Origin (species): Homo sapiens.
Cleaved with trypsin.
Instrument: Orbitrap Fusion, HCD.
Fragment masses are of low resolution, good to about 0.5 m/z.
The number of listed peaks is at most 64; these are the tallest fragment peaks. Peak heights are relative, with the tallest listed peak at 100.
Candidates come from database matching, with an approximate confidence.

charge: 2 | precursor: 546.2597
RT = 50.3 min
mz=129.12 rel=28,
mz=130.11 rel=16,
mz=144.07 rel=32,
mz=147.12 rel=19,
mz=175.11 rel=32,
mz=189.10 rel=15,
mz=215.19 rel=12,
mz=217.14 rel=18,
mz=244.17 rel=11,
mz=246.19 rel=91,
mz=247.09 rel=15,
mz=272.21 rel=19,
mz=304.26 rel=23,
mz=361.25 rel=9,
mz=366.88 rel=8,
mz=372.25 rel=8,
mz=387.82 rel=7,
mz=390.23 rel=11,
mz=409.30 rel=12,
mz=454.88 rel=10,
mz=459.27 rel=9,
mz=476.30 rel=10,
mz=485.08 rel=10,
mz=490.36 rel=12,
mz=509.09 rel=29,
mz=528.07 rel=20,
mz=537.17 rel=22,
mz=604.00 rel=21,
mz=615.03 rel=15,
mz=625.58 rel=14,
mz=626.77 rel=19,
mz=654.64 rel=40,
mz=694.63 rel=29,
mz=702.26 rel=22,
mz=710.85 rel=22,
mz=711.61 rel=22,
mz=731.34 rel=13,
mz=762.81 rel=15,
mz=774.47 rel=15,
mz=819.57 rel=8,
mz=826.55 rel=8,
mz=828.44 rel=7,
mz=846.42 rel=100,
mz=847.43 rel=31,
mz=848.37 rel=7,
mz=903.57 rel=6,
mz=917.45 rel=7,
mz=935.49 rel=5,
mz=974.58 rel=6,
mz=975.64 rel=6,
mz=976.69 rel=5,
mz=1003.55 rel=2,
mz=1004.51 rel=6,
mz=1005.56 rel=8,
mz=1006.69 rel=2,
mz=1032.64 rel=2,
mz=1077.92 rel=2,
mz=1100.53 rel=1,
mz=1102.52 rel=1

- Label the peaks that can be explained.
  y1 +R = 175.11, y7 = 846.42, y9 +GT = 1004.51, b3 +SGT = 246.19, b9 = 917.45, y7-H2O = 828.44, y2 or b4 = 361.25, y6 or b8 = 731.34, prec-H2O^2+ = 537.17, y7 M+1 = 847.43

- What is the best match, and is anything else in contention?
  SGTDAPTTWR
Estimated confidence: high, 90%

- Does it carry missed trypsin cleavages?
  The peptide contains none.